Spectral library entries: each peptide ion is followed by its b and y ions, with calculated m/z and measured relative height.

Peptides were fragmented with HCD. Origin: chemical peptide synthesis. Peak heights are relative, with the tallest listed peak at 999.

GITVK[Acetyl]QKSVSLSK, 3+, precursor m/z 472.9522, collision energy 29
147.1128[110] <y1+>|171.1128[170] <b2+>|234.1448[150] <y2+>|272.1605[30] <b3+>|347.2289[30] <y3+>|371.2289[50] <b4+>|434.2609[60] <y4+>|523.8138[460] <y9++>|533.3293[10] <y5+>|573.3481[220] <y10++>
620.3614[110] <y6+>|623.8719[999] <y11++>|748.4564[80] <y7+>|876.5149[90] <y8+>|1046.6205[130] <y9+>

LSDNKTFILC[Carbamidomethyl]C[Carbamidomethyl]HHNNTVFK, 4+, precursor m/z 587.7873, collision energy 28
147.1128[80] <y1+>|201.1234[100] <b2+>|294.1812[90] <y2+>|403.7058[20] <b7++>|430.2247[30] <y7++>|477.2203[70] <y11+++>|498.7541[20] <y8++>|514.9150[20] <y12+++>|558.2882[40] <b5+>|578.7695[120] <y9++>
640.3187[40] <y15+++>|658.7848[180] <y10++>|678.3330[140] <y16+++>|685.6560[30] <b17+++>|715.3268[390] <y11++>|716.6753[250] <y17+++>|722.3832[40] <y6+>|734.6788[20] <b18+++>|745.6860[999] <y18+++>|771.8688[200] <y12++>
806.4043[100] <b7+>|845.4031[140] <y13++>|859.4421[20] <y7+>|895.9269[180] <y14++>|919.4883[40] <b8+>|959.9744[30] <y15++>

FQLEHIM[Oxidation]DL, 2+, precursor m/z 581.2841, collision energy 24
132.1019[60] <y1+>|247.1288[260] <y2+>|276.1343[679] <b2+>|389.2183[80] <b3+>|394.1642[80] <y3+>|458.2233[100] <b7++>|507.2483[60] <y4+>|507.7499[60] <y8++>|515.7368[430] <b8++>|518.2609[30] <b4+>
644.3073[90] <y5+>|655.3198[70] <b5+>|768.4039[130] <b6+>|773.3498[180] <y6+>|886.4339[999] <y7+>|915.4393[260] <b7+>|1014.4924[70] <y8+>|1030.4662[120] <b8+>

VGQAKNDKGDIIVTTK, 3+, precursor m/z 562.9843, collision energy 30
147.1128[50] <y1+>|157.0972[100] <b2+>|248.1605[70] <y2+>|285.1557[60] <b3+>|349.2082[140] <y3+>|356.1928[20] <b4+>|421.2299[20] <b8++>|448.2766[130] <y4+>|507.2542[30] <b10++>|545.3112[10] <y10++>
561.3607[150] <y5+>|563.7962[30] <b11++>|602.3326[20] <y11++>|620.3383[20] <b12++>|666.3801[130] <y12++>|674.4447[90] <y6+>|701.8986[370] <y13++>|765.9279[190] <y14++>|789.4716[40] <y7+>|794.4387[999] <y15++>
846.4931[90] <y8+>|1013.5010[10] <b10+>|1089.6150[10] <y10+>|1203.6580[30] <y11+>|1239.6692[20] <b12+>

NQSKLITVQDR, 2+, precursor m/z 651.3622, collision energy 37
175.1190[420] <y1+>|243.1088[539] <b2+>|290.1459[50] <y2+>|330.1408[140] <b3+>|418.2045[120] <y3+>|458.2358[30] <b4+>|486.7955[40] <y8++>|517.2729[160] <y4+>|530.3115[30] <y9++>|571.3198[100] <b5+>
594.3408[20] <y10++>|618.3206[709] <y5+>|684.4039[30] <b6+>|731.4046[959] <y6+>|785.4516[10] <b7+>|844.4887[999] <y7+>|972.5837[310] <y8+>|1059.6157[599] <y9+>

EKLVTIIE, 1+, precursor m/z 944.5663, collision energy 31
258.1448[500] <b2+>|261.1445[220] <y2+>|371.2289[999] <b3+>|470.2973[599] <b4+>|571.3450[290] <b5+>|684.4291[490] <b6+>|797.5131[160] <b7+>

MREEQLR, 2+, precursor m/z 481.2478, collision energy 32
175.1190[999] <y1+>|288.1489[120] <b2+>|288.2030[160] <y2+>|415.7276[210] <y6++>|416.2616[220] <y3+>|545.3042[260] <y4+>|546.2341[360] <b4+>|787.3767[519] <b6+>

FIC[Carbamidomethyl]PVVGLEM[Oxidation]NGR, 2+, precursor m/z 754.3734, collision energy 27
175.1190[10] <y1+>|232.1404[20] <y2+>|261.1598[280] <b2+>|346.1833[20] <y3+>|421.1904[589] <b3+>|446.2213[20] <y8++>|493.2188[40] <y4+>|495.7555[20] <y9++>|518.2432[20] <b4+>|544.2819[270] <y10++>
617.3116[60] <b5+>|622.2614[100] <y5+>|624.2972[999] <y11++>|716.3800[70] <b6+>|735.3454[60] <y6+>|773.4014[10] <b7+>|792.3669[649] <y7+>|891.4353[280] <y8+>|990.5037[70] <y9+>|1087.5564[969] <y10+>
1247.5872[180] <y11+>

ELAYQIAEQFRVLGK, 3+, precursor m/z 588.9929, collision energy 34
147.1128[157] <y1+>|204.1343[460] <y2+>|243.1339[359] <b2+>|314.1711[168] <b3+>|317.2183[180] <y3+>|416.2867[56] <y4+>|424.2610[180] <y7++>|477.2344[22] <b4+>|488.7823[247] <y8++>|524.3009[887] <y9++>
580.8430[977] <y10++>|605.2930[11] <b5+>|644.8723[517] <y11++>|718.3770[22] <b6+>|719.4563[281] <y6+>|726.4039[427] <y12++>|761.9225[460] <y13++>|818.4645[34] <y14++>|847.5148[382] <y7+>|976.5574[483] <y8+>
1047.5946[999] <y9+>|1160.6786[382] <y10+>|1288.7372[56] <y11+>

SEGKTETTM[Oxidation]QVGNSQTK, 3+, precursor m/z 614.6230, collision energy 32
147.1128[40] <y1+>|217.0819[270] <b2+>|248.1605[100] <y2+>|274.1034[20] <b3+>|367.1956[10] <y7++>|376.2191[30] <y3+>|402.1983[30] <b4+>|417.6956[10] <b8++>|463.2511[90] <y4+>|491.2133[40] <b9++>
503.2460[30] <b5+>|504.7426[30] <y9++>|555.2426[50] <b10++>|577.2940[70] <y5+>|604.7768[20] <b11++>|632.2886[60] <b6+>|633.2875[20] <b12++>|634.3155[999] <y6+>|733.3839[330] <y7+>|813.3936[100] <y15++>
834.3840[80] <b8+>|861.4424[120] <y8+>|981.4194[70] <b9+>|1008.4778[20] <y9+>|1109.4779[50] <b10+>

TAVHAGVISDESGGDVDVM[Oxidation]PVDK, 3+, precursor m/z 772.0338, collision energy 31
147.1128[110] <y1+>|173.0921[140] <b2+>|262.1397[360] <y2+>|361.2082[80] <y3+>|409.2194[150] <b4+>|458.2609[999] <y4+>|480.2565[210] <b5+>|537.2780[260] <b6+>|605.2963[330] <y5+>|636.3464[609] <b7+>
704.3647[150] <y6+>|749.4304[470] <b8+>|819.3917[470] <y7+>|836.4625[110] <b9+>|918.4601[150] <y8+>|951.4894[320] <b10+>|1033.4871[150] <y9+>|1080.5320[230] <b11+>|1090.5085[80] <y10+>|1147.5299[130] <y11+>
1167.5641[100] <b12+>|1234.5620[110] <y12+>|1396.6339[150] <b15+>

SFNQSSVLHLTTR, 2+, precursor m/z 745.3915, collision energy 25
175.1190[100] <y1+>|235.1077[140] <b2+>|276.1666[80] <y2+>|349.1506[120] <b3+>|377.2143[290] <y3+>|477.2092[150] <b4+>|490.2984[330] <y4+>|507.2906[50] <y9++>|564.2413[130] <b5+>|571.3198[120] <y10++>
627.3573[619] <y5+>|628.3413[999] <y11++>|701.8755[120] <y12++>|740.4413[609] <y6+>|750.3417[50] <b7+>|839.5098[280] <y7+>|863.4258[50] <b8+>|926.5418[480] <y8+>|1000.4847[190] <b9+>|1013.5738[739] <y9+>
1113.5687[190] <b10+>|1141.6324[300] <y10+>|1214.6165[30] <b11+>|1255.6753[160] <y11+>